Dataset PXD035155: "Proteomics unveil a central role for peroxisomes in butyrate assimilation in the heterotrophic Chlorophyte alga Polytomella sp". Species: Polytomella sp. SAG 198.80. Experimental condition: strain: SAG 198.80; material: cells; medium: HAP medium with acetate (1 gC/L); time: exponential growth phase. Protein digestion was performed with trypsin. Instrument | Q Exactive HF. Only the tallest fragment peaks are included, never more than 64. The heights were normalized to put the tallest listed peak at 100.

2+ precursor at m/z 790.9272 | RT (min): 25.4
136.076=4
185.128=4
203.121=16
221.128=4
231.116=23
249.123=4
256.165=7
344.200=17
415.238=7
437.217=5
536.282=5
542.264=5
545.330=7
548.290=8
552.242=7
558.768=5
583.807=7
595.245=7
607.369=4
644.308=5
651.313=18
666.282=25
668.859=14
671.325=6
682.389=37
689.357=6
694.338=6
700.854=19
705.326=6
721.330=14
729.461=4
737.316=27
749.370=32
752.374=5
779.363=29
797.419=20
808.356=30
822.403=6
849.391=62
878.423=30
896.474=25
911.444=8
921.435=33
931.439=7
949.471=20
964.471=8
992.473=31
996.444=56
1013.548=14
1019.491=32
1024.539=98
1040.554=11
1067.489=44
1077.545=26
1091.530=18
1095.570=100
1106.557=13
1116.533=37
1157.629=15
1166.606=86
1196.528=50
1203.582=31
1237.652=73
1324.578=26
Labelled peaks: 545.33 (y5); 682.39 (y6 +H); 797.42 (y7 +D); 896.47 (y8 +V); 1024.54 (y10 +GA); 1095.57 (y11 +A); 548.29 (y11^2+); 1166.61 (y12 +A); 583.81 (y12^2+); 1237.65 (y13 +A); 231.12 (b2 +MV); 344.20 (b3 +L); 415.24 (b4 +A); 203.12 (a2); 256.17 (internal-LAA); 437.22 (internal-HDAL)
Candidate: MVLAAAGAVDHDALVK (0.99)
Molecular formula: C69H117N19O21S
Theoretical neutral mass: 1579.8392 Da
Precursor error: +0.4 ppm
Explained intensity: 38%
Cleavages seen: 9 of 15
Observed mass: 1579.840 Da